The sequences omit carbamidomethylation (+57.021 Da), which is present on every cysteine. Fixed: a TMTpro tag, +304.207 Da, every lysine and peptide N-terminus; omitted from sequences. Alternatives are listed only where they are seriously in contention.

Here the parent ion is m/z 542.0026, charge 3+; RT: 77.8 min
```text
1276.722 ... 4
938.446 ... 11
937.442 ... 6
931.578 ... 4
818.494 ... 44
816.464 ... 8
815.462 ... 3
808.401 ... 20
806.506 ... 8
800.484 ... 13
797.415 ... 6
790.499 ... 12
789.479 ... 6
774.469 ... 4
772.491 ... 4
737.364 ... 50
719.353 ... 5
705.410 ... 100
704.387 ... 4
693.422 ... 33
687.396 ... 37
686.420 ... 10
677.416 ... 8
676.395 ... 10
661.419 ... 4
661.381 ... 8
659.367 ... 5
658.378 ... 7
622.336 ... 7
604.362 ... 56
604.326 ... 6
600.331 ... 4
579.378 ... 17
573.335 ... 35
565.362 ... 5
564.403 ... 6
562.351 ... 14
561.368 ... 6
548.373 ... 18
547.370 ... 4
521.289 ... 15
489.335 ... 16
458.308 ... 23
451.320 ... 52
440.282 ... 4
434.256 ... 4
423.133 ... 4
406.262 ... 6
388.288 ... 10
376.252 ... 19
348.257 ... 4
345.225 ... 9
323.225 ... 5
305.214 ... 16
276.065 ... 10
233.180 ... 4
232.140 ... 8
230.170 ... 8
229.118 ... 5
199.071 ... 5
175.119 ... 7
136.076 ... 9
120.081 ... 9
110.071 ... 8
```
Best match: AIDTIINQK
How sure: 99%
Monoisotopic mass: 1622.9853 Da; Mass error: +0.4 ppm; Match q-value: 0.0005; Neutral mass: 1622.986 Da; Specificity: one end was not made by the enzyme
Fragment matches: y_1 at 451.32, y_2 at 579.38, y_3 at 693.42, y_4 at 806.51, b_1 at 376.25, b_2 at 489.34, b_3 at 604.36, b_4 at 705.41, b_5 at 818.49, b_6 at 931.58, y_2-H2O at 561.37, y_2-NH3 at 562.35, y_3-NH3 at 676.40, y_4-NH3 at 789.48, b_4-H2O at 687.40, b_5-H2O at 800.48, a_1 at 348.26, a_4 at 677.42, a_5 at 790.50, int ID at 229.12, tag ion at 305.21

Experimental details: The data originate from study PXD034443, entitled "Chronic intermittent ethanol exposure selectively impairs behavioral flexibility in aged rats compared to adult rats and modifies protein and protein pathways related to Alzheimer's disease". The material is from Rattus norvegicus. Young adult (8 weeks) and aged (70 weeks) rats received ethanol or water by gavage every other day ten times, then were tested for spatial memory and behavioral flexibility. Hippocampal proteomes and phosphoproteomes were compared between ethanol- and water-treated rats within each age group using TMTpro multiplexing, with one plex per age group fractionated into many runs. Sample conditions: material: hippocampus; time: young adult (8 weeks old at start); tmt mix: ethanol gavage and water gavage rats; fraction: 9. Proteins were digested with trypsin. These spectra were measured on Q Exactive HF.